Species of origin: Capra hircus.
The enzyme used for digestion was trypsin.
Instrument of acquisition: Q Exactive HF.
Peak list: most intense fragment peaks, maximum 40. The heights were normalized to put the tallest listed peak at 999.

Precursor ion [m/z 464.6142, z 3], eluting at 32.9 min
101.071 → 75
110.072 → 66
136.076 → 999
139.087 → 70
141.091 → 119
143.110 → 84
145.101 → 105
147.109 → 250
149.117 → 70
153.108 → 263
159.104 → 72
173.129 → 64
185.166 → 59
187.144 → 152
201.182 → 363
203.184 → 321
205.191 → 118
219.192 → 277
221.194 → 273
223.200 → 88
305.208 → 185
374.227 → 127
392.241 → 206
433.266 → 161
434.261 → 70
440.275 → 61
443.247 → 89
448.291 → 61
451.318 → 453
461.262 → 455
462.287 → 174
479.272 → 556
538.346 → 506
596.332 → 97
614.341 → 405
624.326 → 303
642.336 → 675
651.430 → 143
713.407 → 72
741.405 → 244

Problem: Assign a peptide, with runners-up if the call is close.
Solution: [iTRAQ8plex]-SSYVLSK[iTRAQ8plex]
Probability: 99%

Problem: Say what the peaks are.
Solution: 136.076 Y immonium | 305.208 intact tag | 392.241 b(1)+ | 451.318 y(1)+ | 461.262 b(2)-H2O+ | 479.272 b(2)+ | 538.346 y(2)+ | 614.341 a(3)+ | 624.326 b(3)-H2O+ | 642.336 b(3)+ | 651.430 y(3)+ | 713.407 a(4)+ | 741.405 b(4)+

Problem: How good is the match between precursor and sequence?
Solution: The m/z should be 464.6167 in theory, so the error is -5.3 ppm.

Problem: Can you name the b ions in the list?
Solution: b1, b2, b3 and b4.

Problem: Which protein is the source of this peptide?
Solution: Glycerol-3-phosphate dehydrogenase (A0A8C2RZR2), residues 191 to 197; it is shared, with other genes numbering 2.

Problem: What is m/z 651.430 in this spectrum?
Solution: The peak at m/z 651.430 comes from y(3)+, that is, the last 3 residues (LSK), charge 1+.